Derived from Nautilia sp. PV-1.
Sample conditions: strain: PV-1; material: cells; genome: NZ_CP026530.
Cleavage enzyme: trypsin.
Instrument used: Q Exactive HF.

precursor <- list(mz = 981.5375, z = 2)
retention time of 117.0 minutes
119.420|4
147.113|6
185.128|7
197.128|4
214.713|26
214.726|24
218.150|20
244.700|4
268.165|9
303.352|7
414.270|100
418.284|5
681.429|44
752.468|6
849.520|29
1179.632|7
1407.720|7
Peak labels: 147.11 -> y1, 185.13 -> b2, 197.13 -> int(PV), 218.15 -> y2, 268.17 -> int(PGI), 414.27 -> y4, 681.43 -> y7, 752.47 -> y8, 849.52 -> y9, 1179.63 -> y12, 1407.72 -> y14
Proposed sequence: IAISGLNNTDNPAPGIPVAK
Conf.: 90%
Other possibilities: none
Mods: none; Monoisotopic mass: 1961.0582 Da; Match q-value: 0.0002; From protein: ATP-grasp domain-containing protein (NAMH_0703, B9L906); Residues: 3-22; Precursor neutral mass: 1961.060 Da; Order taken from the database: I1-A2, I3-L6, T9-N11, P14-I16, P17-V18